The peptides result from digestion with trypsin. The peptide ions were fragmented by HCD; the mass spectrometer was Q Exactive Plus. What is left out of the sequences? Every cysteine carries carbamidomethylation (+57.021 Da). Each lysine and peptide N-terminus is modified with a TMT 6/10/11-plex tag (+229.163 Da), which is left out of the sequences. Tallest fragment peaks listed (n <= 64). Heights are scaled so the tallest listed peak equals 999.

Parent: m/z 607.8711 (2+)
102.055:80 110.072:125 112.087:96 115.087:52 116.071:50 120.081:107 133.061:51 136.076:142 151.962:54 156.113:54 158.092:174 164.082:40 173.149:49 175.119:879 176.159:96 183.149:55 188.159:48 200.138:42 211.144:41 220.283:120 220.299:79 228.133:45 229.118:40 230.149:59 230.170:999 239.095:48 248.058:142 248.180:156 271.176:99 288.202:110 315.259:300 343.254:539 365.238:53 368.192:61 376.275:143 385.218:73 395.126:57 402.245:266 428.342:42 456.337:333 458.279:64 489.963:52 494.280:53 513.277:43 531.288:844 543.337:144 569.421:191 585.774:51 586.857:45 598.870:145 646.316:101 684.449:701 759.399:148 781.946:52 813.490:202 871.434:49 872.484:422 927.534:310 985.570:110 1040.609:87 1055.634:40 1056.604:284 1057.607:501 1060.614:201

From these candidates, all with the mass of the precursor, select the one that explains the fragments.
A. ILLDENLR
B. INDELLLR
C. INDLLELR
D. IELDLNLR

ILLDENLR, labeled A.

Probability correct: 99%
Fragment annotation: tag ion (230.17), y_1 (175.12), y_4 (531.29), b_4 (684.45), b_1 (343.25), y_7 (872.48), b_2 (456.34), b_6 (927.53), a_1 (315.26), y_3 (402.25), b_5 (813.49), b_3 (569.42), y_1-17 (158.09), y_6 (759.40), y_2 (288.20), y_5 (646.32), y_2-17 (271.18), imm(R-17) (112.09), b_7 (1040.61), imm(E) (102.06), y_3-17 (385.22), int NL (228.13), y_4-18 (513.28), a_2 (428.34), int NL-28 (200.14), int LD (229.12)